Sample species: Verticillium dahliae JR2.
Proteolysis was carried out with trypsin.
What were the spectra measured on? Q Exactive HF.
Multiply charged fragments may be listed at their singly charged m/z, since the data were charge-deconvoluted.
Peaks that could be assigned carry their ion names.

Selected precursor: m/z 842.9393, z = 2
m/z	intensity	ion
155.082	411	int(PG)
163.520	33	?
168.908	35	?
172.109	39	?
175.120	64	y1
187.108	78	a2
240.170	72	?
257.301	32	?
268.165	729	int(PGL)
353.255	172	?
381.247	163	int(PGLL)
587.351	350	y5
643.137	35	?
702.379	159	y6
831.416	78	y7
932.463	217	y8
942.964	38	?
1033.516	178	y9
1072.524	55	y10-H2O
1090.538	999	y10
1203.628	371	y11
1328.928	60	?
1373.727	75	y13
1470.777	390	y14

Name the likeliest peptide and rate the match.
DVPGLLGTTEN[Deamidated]ELGIR
Est. probability: 98%
Also possible: none

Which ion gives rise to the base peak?
Peak at m/z 1090.538, assigned y10: the last 10 residues (GTTENELGIR), charge 1+.

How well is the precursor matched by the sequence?
The error is -2.3 ppm, given a calculated m/z of 842.9412.

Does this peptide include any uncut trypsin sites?
No site was missed.